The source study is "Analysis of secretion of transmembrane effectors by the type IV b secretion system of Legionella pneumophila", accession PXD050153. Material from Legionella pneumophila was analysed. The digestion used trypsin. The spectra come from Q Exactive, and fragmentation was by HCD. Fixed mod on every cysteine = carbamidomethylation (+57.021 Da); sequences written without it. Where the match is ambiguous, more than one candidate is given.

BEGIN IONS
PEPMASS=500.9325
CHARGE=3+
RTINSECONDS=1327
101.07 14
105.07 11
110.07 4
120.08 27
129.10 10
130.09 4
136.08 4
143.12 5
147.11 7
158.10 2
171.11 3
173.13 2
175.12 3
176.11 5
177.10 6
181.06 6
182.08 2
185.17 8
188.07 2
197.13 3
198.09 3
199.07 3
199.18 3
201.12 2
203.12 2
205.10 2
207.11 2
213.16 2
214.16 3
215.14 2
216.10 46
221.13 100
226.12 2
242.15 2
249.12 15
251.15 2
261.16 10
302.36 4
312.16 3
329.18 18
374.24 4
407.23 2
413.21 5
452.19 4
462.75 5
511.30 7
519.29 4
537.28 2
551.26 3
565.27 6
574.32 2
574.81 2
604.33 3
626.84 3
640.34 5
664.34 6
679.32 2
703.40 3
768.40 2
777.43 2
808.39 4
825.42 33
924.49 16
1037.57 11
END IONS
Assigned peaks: 101.07 (imm Q), 110.07 (imm H), 120.08 (imm F), 129.10 (y(1)-H2O), 130.09 (y(1)-NH3), 147.11 (y(1)), 185.17 (int. LV-CO), 198.09 (int. SQ-H2O), 213.16 (int. LV), 214.16 (int. QL-CO), 216.10 (int. SQ), 221.13 (a(2)), 242.15 (int. QL), 249.12 (b(2)), 251.15 (int. HI), 261.16 (y(2)), 329.18 (int. SQL), 374.24 (y(3)), 413.21 (y(7)++), 452.19 (int. GQEH), 462.75 (y(8)++), 511.30 (y(4)), 519.29 (y(9)++), 574.32 (y(10)-H2O++), 574.81 (y(10)-NH3++), 626.84 (y(11)++), 640.34 (y(5)), 768.40 (y(6)), 808.39 (y(7)-NH3), 825.42 (y(7)), 924.49 (y(8)), 1037.57 (y(9))
Call: TFSQLVGQEHINK
Match probability: 0.99
Next best: nothing close
Precursor mass error: +1.6 ppm
Explained intensity: 78%
Bond coverage: 10 of 12
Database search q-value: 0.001